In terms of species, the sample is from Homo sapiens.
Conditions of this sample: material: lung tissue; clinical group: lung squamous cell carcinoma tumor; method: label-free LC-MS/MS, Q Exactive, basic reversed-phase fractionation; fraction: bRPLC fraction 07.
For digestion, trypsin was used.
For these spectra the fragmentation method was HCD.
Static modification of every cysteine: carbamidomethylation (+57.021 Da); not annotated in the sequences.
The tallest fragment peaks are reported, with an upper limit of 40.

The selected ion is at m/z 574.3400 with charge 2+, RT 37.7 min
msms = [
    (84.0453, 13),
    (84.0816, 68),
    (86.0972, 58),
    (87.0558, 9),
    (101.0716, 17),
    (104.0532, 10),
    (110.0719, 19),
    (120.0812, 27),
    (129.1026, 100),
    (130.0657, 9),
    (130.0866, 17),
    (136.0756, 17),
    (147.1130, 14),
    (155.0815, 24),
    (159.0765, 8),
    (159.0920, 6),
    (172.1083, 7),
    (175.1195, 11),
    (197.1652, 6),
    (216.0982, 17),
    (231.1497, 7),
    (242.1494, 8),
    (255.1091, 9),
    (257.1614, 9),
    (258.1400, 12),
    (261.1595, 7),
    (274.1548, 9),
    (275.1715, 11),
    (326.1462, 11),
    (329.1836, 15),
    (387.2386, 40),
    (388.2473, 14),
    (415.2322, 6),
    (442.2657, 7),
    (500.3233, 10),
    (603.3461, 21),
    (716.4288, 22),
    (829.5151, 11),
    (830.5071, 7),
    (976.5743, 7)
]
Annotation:
mz,ion
147.1130,y1 +K
275.1715,y2 +Q
603.3461,y5 +SQL
716.4288,y6 +L
829.5151,y7 +L
976.5743,y8 +F
172.1083,b1 +(carb)-K
129.1026,y1-H2O
130.0866,y1-NH3
257.1614,y2-H2O
415.2322,b3-NH3
329.1836,int. LSQ
442.2657,int. LLSQ
84.0453,imm Q-NH3
84.0816,imm K-NH3
86.0972,imm L/I
101.0716,imm Q
120.0812,imm F
Peptide call: (carb)-KFLLSQLQK [90%]
Formula: C53H90N14O14; Error: -9.3 ppm; Explained intensity: 61%; Bonds covered: 6 of 8; Protein match: 2'-5'-oligoadenylate synthase 2 (OAS2, P29728); Residues the ladder does not order: S5-L7